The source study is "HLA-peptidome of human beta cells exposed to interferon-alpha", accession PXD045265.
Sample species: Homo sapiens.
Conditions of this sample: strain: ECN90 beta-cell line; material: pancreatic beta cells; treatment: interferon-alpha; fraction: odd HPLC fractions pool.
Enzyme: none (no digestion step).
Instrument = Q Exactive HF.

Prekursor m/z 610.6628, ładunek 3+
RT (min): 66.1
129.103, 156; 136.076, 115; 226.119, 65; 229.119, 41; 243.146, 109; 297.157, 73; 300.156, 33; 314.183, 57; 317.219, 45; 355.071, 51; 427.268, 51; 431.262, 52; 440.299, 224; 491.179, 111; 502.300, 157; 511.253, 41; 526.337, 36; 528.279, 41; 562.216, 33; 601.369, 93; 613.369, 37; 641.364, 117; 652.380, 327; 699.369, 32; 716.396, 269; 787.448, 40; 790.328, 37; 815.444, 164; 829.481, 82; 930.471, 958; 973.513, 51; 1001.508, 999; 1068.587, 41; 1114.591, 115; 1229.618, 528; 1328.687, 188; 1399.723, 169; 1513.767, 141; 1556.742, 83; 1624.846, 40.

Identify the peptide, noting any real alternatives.
VRLAPDYDALDVANKIG
Confidence in the match: very high, 99%
Other possibilities: -

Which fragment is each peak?
imm(Y) = 136.076 | LD internal = 229.119 | NK internal = 243.146 | DAL internal = 300.156 | ANK internal = 314.183 | y3 = 317.219 | ANKI internal = 427.268 | y4 = 431.262 | b4 = 440.299 | PDYD internal = 491.179 | y5 = 502.300 | PDYDA internal = 562.216 | y6 = 601.369 | b6 = 652.380 | y7-NH3 = 699.369 | y7 = 716.396 | a7 = 787.448 | b7 = 815.444 | y8 = 829.481 | b8 = 930.471 | a9 = 973.513 | b9 = 1001.508 | b10 = 1114.591 | b11 = 1229.618 | b12 = 1328.687 | b13 = 1399.723 | b14 = 1513.767 | b15-NH3 = 1624.846

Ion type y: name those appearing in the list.
y3, y4, y5, y6, y7 and y8.